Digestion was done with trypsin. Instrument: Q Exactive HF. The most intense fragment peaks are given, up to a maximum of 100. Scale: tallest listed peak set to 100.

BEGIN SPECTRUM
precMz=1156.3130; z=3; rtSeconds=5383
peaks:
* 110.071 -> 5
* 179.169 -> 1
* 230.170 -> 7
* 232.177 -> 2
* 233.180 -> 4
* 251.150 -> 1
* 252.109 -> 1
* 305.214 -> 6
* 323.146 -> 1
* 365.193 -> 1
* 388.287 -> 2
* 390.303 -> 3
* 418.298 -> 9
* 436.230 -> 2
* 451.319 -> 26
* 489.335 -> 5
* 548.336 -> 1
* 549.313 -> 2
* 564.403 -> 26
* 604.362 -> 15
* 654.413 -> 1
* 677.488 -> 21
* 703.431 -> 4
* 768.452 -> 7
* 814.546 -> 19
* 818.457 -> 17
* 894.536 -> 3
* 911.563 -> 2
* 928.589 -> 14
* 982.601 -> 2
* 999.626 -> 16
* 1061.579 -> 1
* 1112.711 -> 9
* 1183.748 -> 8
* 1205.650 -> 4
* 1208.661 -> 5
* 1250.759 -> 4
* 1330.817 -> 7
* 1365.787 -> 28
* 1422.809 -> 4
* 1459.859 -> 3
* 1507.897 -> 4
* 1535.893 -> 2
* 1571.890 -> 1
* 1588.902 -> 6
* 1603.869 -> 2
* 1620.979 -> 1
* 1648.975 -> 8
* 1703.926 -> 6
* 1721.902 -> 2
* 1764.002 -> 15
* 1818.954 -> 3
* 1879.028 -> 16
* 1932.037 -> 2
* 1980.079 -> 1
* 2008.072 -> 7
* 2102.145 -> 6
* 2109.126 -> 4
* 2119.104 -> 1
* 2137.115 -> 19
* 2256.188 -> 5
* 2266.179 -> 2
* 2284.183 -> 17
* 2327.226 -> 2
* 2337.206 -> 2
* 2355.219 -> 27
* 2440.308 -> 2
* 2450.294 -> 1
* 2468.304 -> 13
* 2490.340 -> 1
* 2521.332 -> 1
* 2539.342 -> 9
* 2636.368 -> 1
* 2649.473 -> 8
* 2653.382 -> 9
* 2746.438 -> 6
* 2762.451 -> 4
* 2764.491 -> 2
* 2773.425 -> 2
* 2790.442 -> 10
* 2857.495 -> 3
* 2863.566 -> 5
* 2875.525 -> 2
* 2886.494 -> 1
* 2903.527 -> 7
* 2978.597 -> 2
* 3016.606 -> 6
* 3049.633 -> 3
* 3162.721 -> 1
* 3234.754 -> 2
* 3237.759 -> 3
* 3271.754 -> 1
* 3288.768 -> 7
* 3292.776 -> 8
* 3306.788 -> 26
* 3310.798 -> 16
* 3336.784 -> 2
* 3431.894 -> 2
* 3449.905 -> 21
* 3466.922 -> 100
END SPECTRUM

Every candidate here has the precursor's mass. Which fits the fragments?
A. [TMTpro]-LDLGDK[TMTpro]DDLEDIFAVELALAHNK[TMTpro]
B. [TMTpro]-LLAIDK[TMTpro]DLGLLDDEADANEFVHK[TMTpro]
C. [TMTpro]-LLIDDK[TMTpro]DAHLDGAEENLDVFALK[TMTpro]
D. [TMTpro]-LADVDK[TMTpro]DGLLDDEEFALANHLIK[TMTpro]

Result: D, [TMTpro]-LADVDK[TMTpro]DGLLDDEEFALANHLIK[TMTpro]. Compare the matched b and y ions: 11 for A, 4 for B, 6 for C and 43 for D.

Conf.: 99%
Matched peaks: imm. H (110.071), internal-HL (251.150), internal-NH (252.109), whole tag (305.214), internal-ANH (323.146), internal-NHL (365.193), a1 (390.303), b1 (418.298), internal-LANH (436.230), y1 (451.319), b2 (489.335), internal-DK[TMTpro] (548.336), y2 (564.403), b3 (604.362), y3 (677.488), b4 (703.431), b9++ (768.452), y4 (814.546), b5 (818.457), y5-NH3 (911.563), y5 (928.589), y6-NH3 (982.601), y6 (999.626), y7 (1112.711), y8 (1183.748), b6 (1250.759), y9 (1330.817), b7 (1365.787), b8 (1422.809), y10 (1459.859), a9 (1507.897), b9 (1535.893), y11 (1588.902), a10 (1620.979), b10 (1648.975), y12 (1703.926), b11 (1764.002), y13 (1818.954), b12 (1879.028), y14 (1932.037), a13 (1980.079), b13 (2008.072), y16 (2102.145), a14 (2109.126), b14-H2O (2119.104), b14 (2137.115), a15 (2256.188), b15-H2O (2266.179), b15 (2284.183), a16 (2327.226), b16-H2O (2337.206), b16 (2355.219), a17 (2440.308), b17-H2O (2450.294), b17 (2468.304), b18-H2O (2521.332), b18 (2539.342), b19-NH3 (2636.368), y18 (2649.473), b19 (2653.382), a20 (2762.451), y19 (2764.491), b20-NH3 (2773.425), b20 (2790.442), y20 (2863.566), a21 (2875.525), b21-NH3 (2886.494), b21 (2903.527), y21 (2978.597), b22 (3016.606), y22 (3049.633), precursor (3466.922)